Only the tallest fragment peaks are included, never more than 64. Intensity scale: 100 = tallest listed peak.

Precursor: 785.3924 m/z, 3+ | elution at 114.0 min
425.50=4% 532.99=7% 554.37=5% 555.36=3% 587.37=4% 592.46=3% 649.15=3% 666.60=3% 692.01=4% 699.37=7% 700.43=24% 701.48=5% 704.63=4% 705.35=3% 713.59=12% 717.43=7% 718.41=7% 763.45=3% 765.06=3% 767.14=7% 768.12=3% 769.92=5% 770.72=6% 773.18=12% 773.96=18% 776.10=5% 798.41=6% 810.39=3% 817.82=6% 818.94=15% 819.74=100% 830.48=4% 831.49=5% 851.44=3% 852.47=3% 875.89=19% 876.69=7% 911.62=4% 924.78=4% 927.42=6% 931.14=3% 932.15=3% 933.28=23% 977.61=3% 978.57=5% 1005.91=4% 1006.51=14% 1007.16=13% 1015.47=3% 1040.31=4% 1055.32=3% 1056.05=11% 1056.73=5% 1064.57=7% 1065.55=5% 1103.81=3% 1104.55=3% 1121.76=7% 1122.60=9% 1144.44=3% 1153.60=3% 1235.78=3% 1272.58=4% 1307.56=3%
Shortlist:
* QDVFNIPDEILHEFSTSQTK(+6)	0.99
Chemical formula: C98[13C]6H158N26O36 | Calculated monoisotopic mass: 2353.1533 Da | Mass error: +0.9 ppm | Intensity explained: 45% | Bond coverage: 6 of 19 | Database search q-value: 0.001
What each peak is:
425.50=4%(n/a) 532.99=7%(n/a) 554.37=5%(n/a) 555.36=3%(n/a) 587.37=4%(n/a) 592.46=3%(y10^2+) 649.15=3%(n/a) 666.60=3%(n/a) 692.01=4%(n/a) 699.37=7%(b6-H2O) 700.43=24%(b6-NH3) 701.48=5%(b6-NH3 isotope) 704.63=4%(n/a) 705.35=3%(n/a) 713.59=12%(y12^2+) 717.43=7%(b6) 718.41=7%(n/a) 763.45=3%(n/a) 765.06=3%(n/a) 767.14=7%(n/a) 768.12=3%(n/a) 769.92=5%(n/a) 770.72=6%(n/a) 773.18=12%(n/a) 773.96=18%(n/a) 776.10=5%(n/a) 798.41=6%(n/a) 810.39=3%(n/a) 817.82=6%(n/a) 818.94=15%(n/a) 819.74=100%(y14^2+) 830.48=4%(n/a) 831.49=5%(n/a) 851.44=3%(n/a) 852.47=3%(n/a) 875.89=19%(y15^2+) 876.69=7%(n/a) 911.62=4%(n/a) 924.78=4%(n/a) 927.42=6%(n/a) 931.14=3%(n/a) 932.15=3%(n/a) 933.28=23%(y16^2+ or y8) 977.61=3%(n/a) 978.57=5%(n/a) 1005.91=4%(n/a) 1006.51=14%(y17^2+) 1007.16=13%(n/a) 1015.47=3%(n/a) 1040.31=4%(n/a) 1055.32=3%(n/a) 1056.05=11%(y18^2+) 1056.73=5%(n/a) 1064.57=7%(n/a) 1065.55=5%(n/a) 1103.81=3%(n/a) 1104.55=3%(n/a) 1121.76=7%(n/a) 1122.60=9%(n/a) 1144.44=3%(n/a) 1153.60=3%(n/a) 1235.78=3%(n/a) 1272.58=4%(n/a) 1307.56=3%(n/a)

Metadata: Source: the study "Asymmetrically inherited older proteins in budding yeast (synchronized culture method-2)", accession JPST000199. The sample comes from Saccharomyces cerevisiae. Sample details: run type: fraction series; material: mother cells; time: one synchronized cell cycle from virgin G1 cells; fraction: 3. Protein digestion was performed with trypsin. Data acquired on LTQ Orbitrap. Fragment tolerance: 0.5 m/z.